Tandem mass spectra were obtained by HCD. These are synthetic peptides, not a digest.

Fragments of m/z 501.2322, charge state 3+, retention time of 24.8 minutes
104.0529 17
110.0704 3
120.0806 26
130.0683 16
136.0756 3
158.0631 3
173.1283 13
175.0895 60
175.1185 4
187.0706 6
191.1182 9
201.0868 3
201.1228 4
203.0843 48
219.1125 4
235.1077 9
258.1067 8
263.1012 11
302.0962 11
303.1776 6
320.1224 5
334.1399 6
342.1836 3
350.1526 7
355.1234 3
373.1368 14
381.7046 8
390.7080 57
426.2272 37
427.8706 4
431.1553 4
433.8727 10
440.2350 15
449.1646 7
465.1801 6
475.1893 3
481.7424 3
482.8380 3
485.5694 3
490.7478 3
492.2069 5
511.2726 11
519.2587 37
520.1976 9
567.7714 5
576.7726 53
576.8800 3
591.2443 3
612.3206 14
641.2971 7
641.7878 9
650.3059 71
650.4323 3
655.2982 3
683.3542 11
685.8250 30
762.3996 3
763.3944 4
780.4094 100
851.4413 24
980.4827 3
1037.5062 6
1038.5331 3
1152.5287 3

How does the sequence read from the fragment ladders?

For precursor m/z 501.2322 and charge 3+: neutral mass 1500.675 Da.

y ladder, starting at 19.018 for water plus a proton, read from the C-terminus:
y1 175.1185: +156.1007 = R
y2 303.1776: +128.0591 = Q
y3 440.2350: +137.0574 = H
y4 511.2726: +71.0376 = A
y5 612.3206: +101.0480 = T
y6 683.3542: +71.0336 = A
y7 780.4094: +97.0552 = P
y8 851.4413: +71.0319 = A
y9 980.4827: +129.0414 = E
y10 1037.5062: +57.0235 = G
y11 1152.5287: +115.0225 = D
Subtracting the last y ion from MH+: 349.15 = a gap consistent with W + Y

The b series goes from the N-terminus, and its starting value is a proton (1.007):
b2 203.0843: +202.0770 = a gap consistent with A + M, or D + S, or T + T
b3 350.1526: +147.0683 = F
b4 465.1801: +115.0275 = D

From these steps alone: {202.0770}FDGEAPATAHQR.

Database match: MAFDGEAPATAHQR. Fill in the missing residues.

- MA: calculated 202.078, observed 202.0770
Calculated mass 1500.678 Da; observed 1500.675 Da.

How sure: 0.99
Fragment annotation: 175.12 y1, 303.18 y2, 440.24 y3, 511.27 y4, 612.32 y5, 683.35 y6, 342.18 y6^2, 780.41 y7, 390.71 y7^2, 851.44 y8, 426.23 y8^2, 980.48 y9, 490.75 y9^2, 1037.51 y10, 519.26 y10^2, 1152.53 y11, 576.77 y11^2, 650.31 y12^2, 433.87 y12^3, 685.83 y13^2, 203.08 b2, 350.15 b3, 465.18 b4, 762.40 y7-H2O, 381.70 y7-H2O^2, 481.74 y9-H2O^2, 567.77 y11-H2O^2, 641.30 y12-H2O^2, 641.79 y12-NH3^2, 175.09 a2, 187.07 int. GE, 191.12 int. AF-CO, 201.09 int. EA, 219.11 int. AF, 235.11 int. FD-CO, 258.11 int. GEA, 263.10 int. FD, 302.10 int. DGE, 320.12 int. FDG, 334.14 int. AFD, 373.14 int. DGEA, 449.16 int. FDGE, 104.05 Imm-M, 110.07 Imm-H, 120.08 Imm-F